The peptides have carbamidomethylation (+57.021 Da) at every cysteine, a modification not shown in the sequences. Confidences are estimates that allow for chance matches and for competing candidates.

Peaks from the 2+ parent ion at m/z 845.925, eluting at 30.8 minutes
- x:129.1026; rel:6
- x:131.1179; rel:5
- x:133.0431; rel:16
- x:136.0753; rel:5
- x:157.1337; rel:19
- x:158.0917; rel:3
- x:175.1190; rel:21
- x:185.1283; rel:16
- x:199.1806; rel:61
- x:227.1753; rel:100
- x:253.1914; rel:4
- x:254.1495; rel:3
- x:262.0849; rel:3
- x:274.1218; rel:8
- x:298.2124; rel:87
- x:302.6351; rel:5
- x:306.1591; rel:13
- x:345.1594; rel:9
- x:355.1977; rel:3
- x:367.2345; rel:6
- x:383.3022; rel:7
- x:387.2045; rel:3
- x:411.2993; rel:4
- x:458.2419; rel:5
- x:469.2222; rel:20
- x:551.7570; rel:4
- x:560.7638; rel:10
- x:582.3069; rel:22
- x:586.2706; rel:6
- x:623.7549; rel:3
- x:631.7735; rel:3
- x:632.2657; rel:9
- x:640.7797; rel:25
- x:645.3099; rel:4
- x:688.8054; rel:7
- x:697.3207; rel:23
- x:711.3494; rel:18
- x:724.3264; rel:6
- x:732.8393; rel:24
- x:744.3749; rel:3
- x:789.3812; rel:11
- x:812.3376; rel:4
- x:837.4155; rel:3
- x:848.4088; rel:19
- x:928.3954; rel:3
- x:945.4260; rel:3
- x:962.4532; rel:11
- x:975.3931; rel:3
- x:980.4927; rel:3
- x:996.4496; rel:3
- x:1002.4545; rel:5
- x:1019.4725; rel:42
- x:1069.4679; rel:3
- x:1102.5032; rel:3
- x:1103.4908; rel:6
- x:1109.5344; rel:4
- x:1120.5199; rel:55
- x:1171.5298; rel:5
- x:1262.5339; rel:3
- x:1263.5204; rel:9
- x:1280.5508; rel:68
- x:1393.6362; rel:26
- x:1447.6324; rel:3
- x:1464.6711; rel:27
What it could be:
  ILALCTGNHELYMR - confident
Elemental formula: C73H119N21O21S2
Calculated mass: 1689.8331 Da
Intensity explained: 92%
Cleavages seen: 13 of 13
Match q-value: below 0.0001
Peak identities: {"imm(C(cam))": 133.0431, "imm(Y)": 136.0753, "internal-LA-CO": 157.1337, "y1-NH3": 158.0917, "y1": 175.1190, "internal-LA": 185.1283, "a2": 199.1806, "b2": 227.1753, "internal-CT": 262.0849, "internal-LC": 274.1218, "b3": 298.2124, "y2": 306.1591, "internal-ALC": 345.1594, "a4": 383.3022, "b4": 411.2993, "internal-LALC": 458.2419, "y3": 469.2222, "y9-H2O^2+": 551.7570, "y9^2+": 560.7638, "y4": 582.3069, "y10-H2O^2+": 631.7735, "y10-NH3^2+": 632.2657, "y10^2+": 640.7797, "y11-NH3^2+": 688.8054, "y11^2+": 697.3207, "y5": 711.3494, "y12-NH3^2+": 724.3264, "y12^2+": 732.8393, "y13^2+": 789.3812, "precursor-NH3^2+": 837.4155, "y6": 848.4088, "y7-NH3": 945.4260, "y7": 962.4532, "b9": 980.4927, "y8-NH3": 1002.4545, "y8": 1019.4725, "y9-H2O": 1102.5032, "y9-NH3": 1103.4908, "b10": 1109.5344, "y9": 1120.5199, "y10-H2O": 1262.5339, "y10-NH3": 1263.5204, "y10": 1280.5508, "y11": 1393.6362, "y12-NH3": 1447.6324, "y12": 1464.6711}

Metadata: Taxon: Echinococcus multilocularis. Vesicle tissue lysed in 8 M urea, reduced, alkylated, short SDS-PAGE, lane cut into five slices, in-gel trypsin digestion; nanoLC C18 40-min gradient on Q Exactive, data-dependent top-10 label-free acquisition. Sample conditions: material: metacestode vesicle tissue; method: nanoLC C18, Q Exactive, data-dependent label-free. The digesting enzyme was trypsin. Fragmentation method: HCD.